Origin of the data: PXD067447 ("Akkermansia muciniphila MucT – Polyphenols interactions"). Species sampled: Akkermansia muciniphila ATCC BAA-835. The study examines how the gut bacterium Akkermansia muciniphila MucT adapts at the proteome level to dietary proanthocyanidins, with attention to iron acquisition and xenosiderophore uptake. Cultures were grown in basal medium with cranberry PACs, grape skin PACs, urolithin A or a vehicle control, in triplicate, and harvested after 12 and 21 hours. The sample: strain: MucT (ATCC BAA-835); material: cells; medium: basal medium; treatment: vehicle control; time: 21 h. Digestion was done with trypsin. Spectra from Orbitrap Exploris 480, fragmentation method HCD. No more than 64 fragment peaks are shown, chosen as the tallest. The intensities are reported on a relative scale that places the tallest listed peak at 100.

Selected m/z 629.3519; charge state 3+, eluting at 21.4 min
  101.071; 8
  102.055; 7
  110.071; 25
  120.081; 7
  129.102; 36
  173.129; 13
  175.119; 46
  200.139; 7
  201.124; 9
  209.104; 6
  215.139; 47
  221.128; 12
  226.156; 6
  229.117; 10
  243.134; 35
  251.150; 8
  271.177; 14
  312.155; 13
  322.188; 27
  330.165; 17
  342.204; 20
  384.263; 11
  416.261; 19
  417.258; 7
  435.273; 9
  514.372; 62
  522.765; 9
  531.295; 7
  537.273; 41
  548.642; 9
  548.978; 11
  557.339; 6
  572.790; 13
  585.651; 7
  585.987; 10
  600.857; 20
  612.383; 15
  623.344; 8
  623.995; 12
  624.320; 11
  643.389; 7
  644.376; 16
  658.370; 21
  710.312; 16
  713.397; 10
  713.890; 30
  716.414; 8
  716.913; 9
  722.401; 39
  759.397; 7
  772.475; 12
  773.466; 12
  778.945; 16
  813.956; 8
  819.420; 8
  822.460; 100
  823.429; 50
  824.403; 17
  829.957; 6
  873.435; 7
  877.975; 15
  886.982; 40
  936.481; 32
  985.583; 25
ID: IESIQDSKGGVKLDLQR
Probability correct: 99%
Modifications: none
Mass error: +3.7 ppm
Share of listed intensity explained: 54%
Bond coverage: 13 of 16
From protein: HNH Cas9-type domain-containing protein (Amuc_2010, B2UP49)
Location: 1044-1060
Residues the ladder does not order: G9-V11, L15-Q16
Peak assignments: 175.119 y1+; 416.261 y3+; 531.295 y4+; 644.376 y5+; 772.475 y6+; 985.583 y9+; 557.339 y10++; 600.857 y11++; 658.370 y12++; 722.401 y13++; 778.945 y14++; 822.460 y15++; 548.642 y15+++; 886.982 y16++; 243.134 b2+; 330.165 b3+; 713.397 y13-H2O++; 713.890 y13-NH3++; 813.956 y15-NH3++; 877.975 y16-H2O++; 312.155 b3-H2O+; 215.139 a2+; 623.344 precursor-H2O+++; 173.129 internal-SI-CO; 201.124 internal-SI; 229.117 internal-LD; 342.204 internal-LDL; 101.071 immonium Q; 102.055 immonium E; 548.978 y15+++ 13C
Another precursor seems to contribute: IAHLLEQYDR, charge 2, m/z 629.33; its peaks: 322.188 b3+; 435.273 b4+; 710.312 y5+; 936.481 y7+